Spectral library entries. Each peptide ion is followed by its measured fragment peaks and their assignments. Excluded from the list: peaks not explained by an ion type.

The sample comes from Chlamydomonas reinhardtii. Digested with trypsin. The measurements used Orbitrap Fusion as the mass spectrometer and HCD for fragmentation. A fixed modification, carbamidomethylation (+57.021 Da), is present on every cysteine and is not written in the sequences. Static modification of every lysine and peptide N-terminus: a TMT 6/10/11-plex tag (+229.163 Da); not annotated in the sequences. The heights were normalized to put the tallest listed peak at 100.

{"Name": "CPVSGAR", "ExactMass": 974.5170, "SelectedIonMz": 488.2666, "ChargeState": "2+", "mz": [112.0872, 158.0927, 169.1335, 175.1192, 197.1291, 216.0982, 229.1299, 230.1706, 284.1616, 286.1512, 293.6653, 303.1776, 362.2064, 373.1835, 390.2019, 412.2192, 479.2627, 558.3286, 568.3253, 569.3071, 586.3301, 645.3631, 655.3515, 673.3568, 712.3700, 730.3779, 773.4206, 801.4079], "height": [5, 15, 4, 41, 2, 2, 7, 31, 3, 9, 3, 4, 33, 11, 63, 3, 15, 11, 3, 12, 100, 3, 2, 17, 4, 32, 13, 21], "ion": ["R-17 immonium", "y(1)-17", "int(PV-28)", "y(1)", "int(PV)", "int(SGA)", "y(2)-17", "cleaved tag", "int(PVS)", "y(3)-17", "y(6)^2", "y(3)", "a(1)", "y(4)-17", "b(1)", "int(PVSGA)", "p-18^2", "a(3)", "y(6)-18", "y(6)-17", "b(3)", "a(4)", "b(4)-18", "b(4)", "b(5)-18", "b(5)", "a(6)", "b(6)"]}
Reliability: 90%

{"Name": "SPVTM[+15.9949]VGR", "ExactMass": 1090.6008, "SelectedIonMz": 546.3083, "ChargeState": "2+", "mz": [158.0932, 175.1198, 215.1149, 230.1713, 289.2086, 314.1836, 317.2036, 386.2629, 513.3282, 514.3116, 537.3052, 614.3733, 697.4120, 711.4197, 775.4191], "height": [2, 3, 2, 6, 4, 1, 8, 1, 2, 100, 2, 1, 1, 4, 1], "ion": ["y(1)-17", "y(1)", "y(2)-17", "cleaved tag", "a(1)", "y(3)-17", "b(1)", "a(2)", "b(3)", "p-64^2", "p-18^2", "b(4)", "b(5)-64", "y(7)-64", "y(7)"]}
Reliability: 99%

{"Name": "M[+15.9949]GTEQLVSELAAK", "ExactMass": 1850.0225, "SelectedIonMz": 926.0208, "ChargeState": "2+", "mz": [230.1703, 376.2762, 447.3138, 518.3508, 600.3204, 631.4360, 664.3190, 728.3809, 760.4759, 792.3784, 841.4643, 847.5109, 894.0208, 905.4608, 917.0182, 940.5310, 946.5760, 1004.5311, 1059.6626, 1156.6021, 1187.7211, 1269.6877, 1316.7677, 1340.7281, 1474.8293], "height": [4, 3, 3, 3, 2, 2, 1, 2, 2, 1, 2, 6, 100, 2, 2, 3, 3, 1, 2, 2, 2, 2, 2, 2, 1], "ion": ["cleaved tag", "y(1)", "y(2)", "y(3)", "b(4)-64", "y(4)", "b(4)", "b(5)-64", "y(5)", "b(5)", "b(6)-64", "y(6)", "p-64^2", "b(6)", "p-18^2", "b(7)-64", "y(7)", "b(7)", "y(8)", "b(9)-64", "y(9)", "b(10)-64", "y(10)", "b(11)-64", "y(12)"]}
Reliability: 99%

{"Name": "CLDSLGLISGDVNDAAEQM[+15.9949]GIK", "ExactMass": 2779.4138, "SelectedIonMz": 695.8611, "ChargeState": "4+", "mz": [230.1708, 260.0868, 301.1164, 376.2762, 489.3579, 511.2769, 546.3825, 618.3120, 629.4222, 687.3427, 693.4174, 705.3456, 790.4353, 818.4282, 821.4819, 875.4514, 886.5203, 932.5052, 950.5208, 957.5583, 960.5455, 988.5374, 1021.5686, 1092.6029, 1101.6190, 1207.6315, 1321.6824], "height": [8, 8, 3, 53, 10, 4, 40, 6, 7, 5, 16, 17, 6, 12, 14, 100, 12, 3, 15, 7, 9, 72, 16, 5, 10, 4, 5], "ion": ["cleaved tag", "int(SGD)", "int(NDA)", "y(1)", "y(2)", "y(7)^2", "y(3)", "b(3)", "y(4)-64", "b(4)-18", "y(4)", "b(4)", "a(5)", "b(5)", "y(5)", "b(6)", "y(6)-64", "y(6)-18", "y(6)", "y(7)-64", "a(7)", "b(7)", "y(7)", "y(8)", "b(8)", "y(9)", "y(10)"]}
Reliability: 99%

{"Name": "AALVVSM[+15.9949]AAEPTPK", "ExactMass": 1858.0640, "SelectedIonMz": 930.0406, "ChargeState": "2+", "mz": [230.1703, 273.2128, 301.2081, 344.2495, 372.2447, 376.2754, 457.3327, 473.3289, 485.3290, 556.4051, 574.3779, 584.3978, 653.4167, 655.4709, 671.4304, 683.4663, 742.5056, 752.4911, 770.5000, 782.4630, 800.4732, 853.5341, 871.5093, 898.0417, 899.5223, 917.5324, 921.0371, 924.5711, 942.5463, 988.5723, 995.6114, 1025.5831, 1059.6111, 1089.5880, 1112.6167, 1124.6547, 1176.6167, 1188.6523, 1211.6847, 1275.6888, 1310.7543, 1322.7528, 1374.7555, 1386.7562], "height": [12, 3, 7, 2, 16, 3, 4, 53, 32, 7, 2, 42, 3, 4, 52, 31, 3, 2, 14, 4, 9, 6, 11, 100, 2, 4, 4, 7, 11, 6, 9, 7, 6, 2, 15, 20, 7, 14, 11, 5, 5, 4, 3, 2], "ion": ["cleaved tag", "a(1)", "b(1)", "a(2)", "b(2)", "y(1)", "a(3)", "y(2)", "b(3)", "a(4)", "y(3)", "b(4)", "y(4)-18", "a(5)", "y(4)", "b(5)", "a(6)", "b(6)-18", "b(6)", "y(5)-18", "y(5)", "b(7)-64", "y(6)", "p-64^2", "b(7)-18", "b(7)", "p-18^2", "b(8)-64", "y(7)", "b(8)", "b(9)-64", "y(8)-64", "b(9)", "y(8)", "y(9)-64", "b(10)-64", "y(9)", "b(10)", "y(10)-64", "y(10)", "y(11)-64", "b(12)-64", "y(11)", "b(12)"]}
Reliability: 99%